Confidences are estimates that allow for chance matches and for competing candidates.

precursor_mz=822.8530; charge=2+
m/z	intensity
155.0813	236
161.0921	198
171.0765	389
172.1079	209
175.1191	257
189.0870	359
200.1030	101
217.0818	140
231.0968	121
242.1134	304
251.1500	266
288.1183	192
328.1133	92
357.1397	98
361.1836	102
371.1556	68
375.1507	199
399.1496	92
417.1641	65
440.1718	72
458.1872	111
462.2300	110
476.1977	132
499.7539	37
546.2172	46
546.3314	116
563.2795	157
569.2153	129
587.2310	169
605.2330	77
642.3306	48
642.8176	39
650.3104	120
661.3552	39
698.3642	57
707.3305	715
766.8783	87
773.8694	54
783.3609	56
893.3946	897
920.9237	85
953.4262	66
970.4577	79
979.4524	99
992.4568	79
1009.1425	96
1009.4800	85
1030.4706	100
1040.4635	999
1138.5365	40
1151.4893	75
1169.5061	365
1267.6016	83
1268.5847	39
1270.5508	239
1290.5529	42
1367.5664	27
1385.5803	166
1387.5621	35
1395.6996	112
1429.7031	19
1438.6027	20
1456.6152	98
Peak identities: 175.1191 = y1 +R, 361.1836 = y3 +GE, 462.2300 = y4 +T, 563.2795 = y5 +T, 650.3104 = y6 +S, 707.3305 = y7 +G, 893.3946 = y9 +AD, 1040.4635 = y10 +F, 1169.5061 = y11 +E, 1270.5508 = y12 +T, 1385.5803 = y13 +D, 1456.6152 = y14 +A, 189.0870 = b2 +ST, 375.1507 = b4 +AD, 476.1977 = b5 +T, 1151.4893 = y11-H2O, 1367.5664 = y13-H2O, 1438.6027 = y14-H2O, 171.0765 = b2-H2O, 242.1134 = b3-H2O, 357.1397 = b4-H2O, 458.1872 = b5-H2O, 587.2310 = b6-H2O, 161.0921 = a2, 217.0818 = int. DT, 231.0968 = int. TE, 288.1183 = int. TAD, 417.1641 = int. ADTE
Peptide: STADTEFADGSTTGER
Reliability: near certain
Formula: C65H101N19O31; Theoretical neutral mass: 1643.6911 Da; Matched intensity: 70%; Protein match: 3'-5' RNA helicase YTHDC2 (Ythdc2, B2RR83); Location: 1216-1231; Observed mass: 1643.691 Da; Order taken from the database: S1-T2, A8-D9, G14-E15

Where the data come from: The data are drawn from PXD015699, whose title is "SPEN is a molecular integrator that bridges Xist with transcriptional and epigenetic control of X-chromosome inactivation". Biological source: Mus musculus. Digestion: trypsin. MS/MS on Q Exactive HF-X, fragmentation by HCD.